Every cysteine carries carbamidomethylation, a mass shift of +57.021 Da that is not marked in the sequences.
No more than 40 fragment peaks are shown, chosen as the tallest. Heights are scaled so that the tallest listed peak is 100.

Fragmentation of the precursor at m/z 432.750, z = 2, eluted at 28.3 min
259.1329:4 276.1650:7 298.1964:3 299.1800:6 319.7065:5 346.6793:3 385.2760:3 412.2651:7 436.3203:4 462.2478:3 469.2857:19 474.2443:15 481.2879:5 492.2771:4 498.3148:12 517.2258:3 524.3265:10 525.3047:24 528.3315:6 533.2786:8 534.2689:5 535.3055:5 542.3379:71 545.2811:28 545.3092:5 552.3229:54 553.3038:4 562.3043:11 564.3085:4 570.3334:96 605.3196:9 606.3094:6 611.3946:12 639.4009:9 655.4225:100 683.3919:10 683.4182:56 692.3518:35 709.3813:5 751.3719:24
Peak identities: 299.18 b3 +RAA, 412.27 b4 +L, 469.29 b5 +G, 570.33 b6 +T, 683.42 b7 +L, 552.32 b6-H2O, 553.30 b6-NH3, 542.34 a6, 655.42 a7
Putative peptide: RAALGTLY - strong
Modifications: none; Chemical formula: C39H65N11O11; Matched intensity: 59%; Cleavages seen: 5 of 7; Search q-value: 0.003; Protein: Old yellow enzyme (OYE)-family NADH:flavin oxidoreductase (CCNA_02213, A0A0H3C8H7); Protein positions: 356-363; Taxon: Caulobacter vibrioides; Residues whose order the peaks leave open: R1-A3

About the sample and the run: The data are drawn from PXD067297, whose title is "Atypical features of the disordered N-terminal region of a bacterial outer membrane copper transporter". The sample material stems from Caulobacter vibrioides NA1000. The sample: strain: NA1000; medium: PYE. enzyme=trypsin. Data acquired on timsTOF Pro.